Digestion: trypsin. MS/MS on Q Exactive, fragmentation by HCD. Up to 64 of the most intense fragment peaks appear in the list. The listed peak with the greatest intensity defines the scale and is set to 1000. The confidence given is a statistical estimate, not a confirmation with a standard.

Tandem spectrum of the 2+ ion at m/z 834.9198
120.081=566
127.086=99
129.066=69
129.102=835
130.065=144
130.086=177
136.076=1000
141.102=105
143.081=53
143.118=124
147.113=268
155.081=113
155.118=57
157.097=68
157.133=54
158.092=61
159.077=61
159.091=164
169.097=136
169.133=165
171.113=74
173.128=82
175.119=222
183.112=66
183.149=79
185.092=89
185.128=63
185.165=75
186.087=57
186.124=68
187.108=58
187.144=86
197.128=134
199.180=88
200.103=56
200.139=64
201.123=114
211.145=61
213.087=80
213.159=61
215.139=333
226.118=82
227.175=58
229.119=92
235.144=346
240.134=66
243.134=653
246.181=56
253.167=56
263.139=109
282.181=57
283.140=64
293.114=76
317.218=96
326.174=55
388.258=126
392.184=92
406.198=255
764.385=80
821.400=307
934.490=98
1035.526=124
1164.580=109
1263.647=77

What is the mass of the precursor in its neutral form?
The m/z less the proton mass (1.00728), all multiplied by 2, is 1667.825 Da.

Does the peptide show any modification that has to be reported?
None to report.

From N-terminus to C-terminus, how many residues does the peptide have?
The peptide is 16 residues long.

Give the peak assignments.
147.113 is y1+ | 246.181 is y2+ | 317.218 is y3+ | 388.258 is y4+ | 764.385 is y8+ | 821.400 is y9+ | 934.490 is y10+ | 1035.526 is y11+ | 1164.580 is y12+ | 1263.647 is y13+ | 243.134 is b2+ | 406.198 is b3+ | 129.102 is y1-H2O+ | 130.086 is y1-NH3+ | 215.139 is a2+ | 392.184 is internal-EYV | 136.076 is imm(Y)

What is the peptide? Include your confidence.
{"LEYVETLGGGMMAAVK": 0.99}

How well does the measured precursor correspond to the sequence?
The m/z calculates to 834.9204, so the error is -0.7 ppm.

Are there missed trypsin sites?
No missed sites.

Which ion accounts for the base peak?
You are looking at imm(Y) at m/z 136.076, which corresponds to the immonium ion of tyrosine.